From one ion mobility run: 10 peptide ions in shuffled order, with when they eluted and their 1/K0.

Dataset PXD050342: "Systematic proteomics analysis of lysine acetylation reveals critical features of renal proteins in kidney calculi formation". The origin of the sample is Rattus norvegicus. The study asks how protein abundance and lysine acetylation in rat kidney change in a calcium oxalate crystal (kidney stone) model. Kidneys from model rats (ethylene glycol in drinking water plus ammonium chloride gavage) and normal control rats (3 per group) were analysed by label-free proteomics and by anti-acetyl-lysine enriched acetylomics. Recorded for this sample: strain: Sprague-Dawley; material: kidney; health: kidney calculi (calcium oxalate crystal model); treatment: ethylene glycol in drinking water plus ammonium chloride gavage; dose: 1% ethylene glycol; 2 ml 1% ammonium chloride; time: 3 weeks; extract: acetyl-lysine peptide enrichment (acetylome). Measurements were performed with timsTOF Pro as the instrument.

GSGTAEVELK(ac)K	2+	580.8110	16.2	0.920
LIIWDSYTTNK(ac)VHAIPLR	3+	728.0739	49.5	0.993
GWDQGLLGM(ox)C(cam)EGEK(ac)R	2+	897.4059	35.0	1.098
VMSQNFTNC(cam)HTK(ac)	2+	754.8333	16.6	1.015
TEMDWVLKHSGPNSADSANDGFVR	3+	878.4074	34.9	1.009
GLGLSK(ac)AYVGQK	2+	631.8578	29.6	0.968
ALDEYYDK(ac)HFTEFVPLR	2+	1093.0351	49.1	1.258
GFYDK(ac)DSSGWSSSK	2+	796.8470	27.2	1.031
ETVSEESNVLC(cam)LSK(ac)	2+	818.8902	41.4	1.064
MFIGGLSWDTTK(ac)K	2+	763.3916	48.0	1.048